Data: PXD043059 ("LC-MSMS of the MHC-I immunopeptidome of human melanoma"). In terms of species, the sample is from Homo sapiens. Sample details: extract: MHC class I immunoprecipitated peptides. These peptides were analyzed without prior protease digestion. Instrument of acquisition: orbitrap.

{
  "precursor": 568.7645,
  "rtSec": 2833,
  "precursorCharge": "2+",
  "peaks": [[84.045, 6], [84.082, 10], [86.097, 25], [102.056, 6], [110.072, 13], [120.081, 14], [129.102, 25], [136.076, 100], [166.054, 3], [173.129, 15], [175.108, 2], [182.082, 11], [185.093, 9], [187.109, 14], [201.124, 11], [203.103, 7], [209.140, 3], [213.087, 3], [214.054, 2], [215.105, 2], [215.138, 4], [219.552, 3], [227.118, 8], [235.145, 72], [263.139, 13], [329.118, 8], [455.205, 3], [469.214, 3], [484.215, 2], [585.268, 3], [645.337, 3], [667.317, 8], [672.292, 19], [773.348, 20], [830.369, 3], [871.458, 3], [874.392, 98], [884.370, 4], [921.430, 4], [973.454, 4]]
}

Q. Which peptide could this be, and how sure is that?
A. YVTTLTEM(ox)Y (very high, 99%)

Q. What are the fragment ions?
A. {"y1": 182.082, "y2": 329.118, "y5": 672.292, "y6": 773.348, "y7": 874.392, "y8": 973.454, "b2": 263.139, "a2": 235.145, "int VT-CO": 173.129, "int TT-CO": 175.108, "int TT-H2O": 185.093, "int VT": 201.124, "int TT": 203.103, "int TL": 215.138, "Imm-E-H2O": 84.045, "Imm-L/I": 86.097, "Imm-E": 102.056, "Imm-Y": 136.076}

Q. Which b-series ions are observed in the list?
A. b2.